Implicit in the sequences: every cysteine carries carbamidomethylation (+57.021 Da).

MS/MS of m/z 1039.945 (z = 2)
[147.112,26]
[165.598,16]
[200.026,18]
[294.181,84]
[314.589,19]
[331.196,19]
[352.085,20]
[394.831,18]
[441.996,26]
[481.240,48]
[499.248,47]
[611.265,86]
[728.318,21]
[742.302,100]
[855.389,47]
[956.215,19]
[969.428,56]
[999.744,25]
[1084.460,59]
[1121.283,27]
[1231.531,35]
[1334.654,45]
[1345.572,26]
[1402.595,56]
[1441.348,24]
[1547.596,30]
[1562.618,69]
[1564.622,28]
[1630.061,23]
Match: GTTSGLCGNFN(deam)NIMSDDFK [0.85]; else GTTSGLCGNFNN(deam)IMSDDFK [0.10]
The peaks do not settle the modification site.
Molecular formula: C86H131N23O33S2
Monoisotopic mass: 2077.8721 Da
Backbone bonds with an ion: 11 of 18
Source protein: VWFD domain-containing protein (A0A671UB16)
Protein positions: 447-465
Residues the ladder does not order: G1-L6, S15-D17
Peak labels under the best match:
147.11	y1
294.18	y2
611.27	y5
742.30	y6
855.39	y7
969.43	y8
1084.46	y9
1231.53	y10
1345.57	y11
1402.60	y12
1562.62	y13
499.25	b6-18

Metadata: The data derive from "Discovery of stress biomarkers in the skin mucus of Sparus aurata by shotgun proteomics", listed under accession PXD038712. Organism: Sparus aurata. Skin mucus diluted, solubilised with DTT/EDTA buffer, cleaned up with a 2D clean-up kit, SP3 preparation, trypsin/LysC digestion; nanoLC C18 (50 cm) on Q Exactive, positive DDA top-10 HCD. Sample conditions: material: skin mucus; treatment: hypoxia. Cleaved with trypsin. Spectra were acquired on Q Exactive.